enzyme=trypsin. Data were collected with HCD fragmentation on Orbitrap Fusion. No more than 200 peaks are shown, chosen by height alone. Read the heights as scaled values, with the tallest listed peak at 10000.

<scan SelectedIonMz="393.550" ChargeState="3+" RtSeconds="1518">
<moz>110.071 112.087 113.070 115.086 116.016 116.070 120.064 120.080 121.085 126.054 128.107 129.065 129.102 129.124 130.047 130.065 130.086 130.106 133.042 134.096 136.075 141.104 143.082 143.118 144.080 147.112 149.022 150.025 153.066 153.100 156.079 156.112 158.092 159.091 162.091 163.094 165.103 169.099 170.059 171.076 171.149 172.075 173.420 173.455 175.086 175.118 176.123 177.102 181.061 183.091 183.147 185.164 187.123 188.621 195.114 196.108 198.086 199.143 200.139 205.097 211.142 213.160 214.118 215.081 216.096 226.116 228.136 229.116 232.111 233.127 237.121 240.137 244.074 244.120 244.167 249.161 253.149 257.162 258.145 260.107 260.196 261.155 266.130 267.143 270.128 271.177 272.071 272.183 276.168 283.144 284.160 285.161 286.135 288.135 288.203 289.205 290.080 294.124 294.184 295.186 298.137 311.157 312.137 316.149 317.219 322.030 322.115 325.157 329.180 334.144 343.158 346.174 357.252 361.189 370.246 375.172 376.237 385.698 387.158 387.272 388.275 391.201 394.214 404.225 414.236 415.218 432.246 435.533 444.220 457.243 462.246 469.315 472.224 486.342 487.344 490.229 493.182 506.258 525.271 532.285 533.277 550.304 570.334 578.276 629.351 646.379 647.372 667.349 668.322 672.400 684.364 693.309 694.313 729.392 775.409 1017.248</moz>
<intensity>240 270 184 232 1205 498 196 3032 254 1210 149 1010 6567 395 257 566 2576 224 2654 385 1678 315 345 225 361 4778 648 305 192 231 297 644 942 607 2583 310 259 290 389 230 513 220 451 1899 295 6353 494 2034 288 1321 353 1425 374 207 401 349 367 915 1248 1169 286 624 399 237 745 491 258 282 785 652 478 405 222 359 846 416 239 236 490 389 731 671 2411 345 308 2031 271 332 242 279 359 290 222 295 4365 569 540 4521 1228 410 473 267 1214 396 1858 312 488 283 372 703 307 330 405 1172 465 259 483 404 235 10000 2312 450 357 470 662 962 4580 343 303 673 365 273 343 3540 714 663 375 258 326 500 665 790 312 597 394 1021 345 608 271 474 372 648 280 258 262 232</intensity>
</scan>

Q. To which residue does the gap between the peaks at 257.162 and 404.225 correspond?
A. It works out to 147.063, which fits phenylalanine (F) (residue mass 147.068).

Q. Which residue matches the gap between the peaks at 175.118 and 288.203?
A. A residue mass of 113.084, that of leucine or isoleucine (L/I), matches the observed gap of 113.085.

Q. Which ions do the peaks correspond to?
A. y1 +R at 175.118, y2 +L at 288.203, y3 +V at 387.272, y4 +V at 486.342, y5 +C(cam) at 646.379, y6 +E at 775.409, b2 +AK at 200.139, b3 +G at 257.162, b4 +F at 404.225, b5 +E at 533.277, b5++ at 267.143, b6 +C(cam) at 693.309, y1-NH3 at 158.092, y2-NH3 at 271.177, y3-NH3 at 370.246, y4-NH3 at 469.315, y5-NH3 at 629.351, b3-NH3 at 240.137, b3-H2O++ at 120.080, a4 at 376.237, internal GFE at 334.144, imm(R-NH3) at 112.087, imm(C(cam)) at 133.042, y1 isotope at 176.123, y2-NH3 isotope at 272.183, y2 isotope at 289.205, y3 isotope at 388.275, y4 isotope at 487.344, b6 isotope at 694.313

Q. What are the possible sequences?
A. AKGFEC(cam)VVLR
Estimated confidence: almost certain, 99%
Alternative assignments: n/a

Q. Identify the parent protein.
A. 4-phosphoerythronate dehydrogenase (pdxB, D5RE86), residues 45 to 54.

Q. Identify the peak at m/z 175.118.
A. The ion at m/z 175.118 is y1, corresponding to the last residue (R), charge 1+.